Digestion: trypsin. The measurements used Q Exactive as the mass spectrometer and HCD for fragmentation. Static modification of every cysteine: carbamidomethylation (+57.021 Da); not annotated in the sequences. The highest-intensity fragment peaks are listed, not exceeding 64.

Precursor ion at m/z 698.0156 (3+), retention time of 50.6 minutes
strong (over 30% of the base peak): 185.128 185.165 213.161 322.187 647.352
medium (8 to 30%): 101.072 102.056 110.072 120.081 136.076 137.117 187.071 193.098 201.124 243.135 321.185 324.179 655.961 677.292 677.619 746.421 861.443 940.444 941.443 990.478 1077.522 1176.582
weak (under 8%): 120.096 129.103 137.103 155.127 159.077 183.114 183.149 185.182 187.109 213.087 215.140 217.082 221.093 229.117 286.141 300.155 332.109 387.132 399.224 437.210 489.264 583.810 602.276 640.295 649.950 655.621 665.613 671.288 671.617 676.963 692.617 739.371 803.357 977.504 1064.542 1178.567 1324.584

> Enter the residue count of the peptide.
18 residues in total.

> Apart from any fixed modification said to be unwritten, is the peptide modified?
Yes. Modification(s): oxidation on M8 and a heavy SILAC label on R18.

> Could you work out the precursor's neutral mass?
With 1.00728 as the proton mass, (m/z − 1.00728) × 3 = 2091.025 Da.

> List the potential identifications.
IVGELEQM(+15.99)VSEDVPLDHR(+10.01) (99%)

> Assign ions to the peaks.
m/z 185.128: y_1
m/z 322.187: y_2
m/z 437.210: y_3
m/z 647.352: y_5
m/z 324.179: y_5^2+
m/z 746.421: y_6
m/z 861.443: y_7
m/z 990.478: y_8
m/z 1077.522: y_9
m/z 1176.582: y_10
m/z 940.444: y_16^2+
m/z 213.161: b_2
m/z 399.224: b_4
m/z 185.165: a_2
m/z 159.077: int(GE-28)
m/z 187.071: int(GE)
m/z 187.109: int(VS)
m/z 201.124: int(LD-28)
m/z 215.140: int(EL-28)
m/z 217.082: int(SE)
m/z 229.117: int(LD)
m/z 243.135: int(EL)
m/z 286.141: int(VGE)
m/z 300.155: int(GEL)
m/z 332.109: int(SED)
m/z 101.072: immonium Q
m/z 102.056: immonium E
m/z 110.072: immonium H

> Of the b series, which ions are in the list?
b2 and b4.

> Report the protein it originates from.
Vigilin (HDLBP, Q00341, Homo sapiens), residues 1120 to 1137.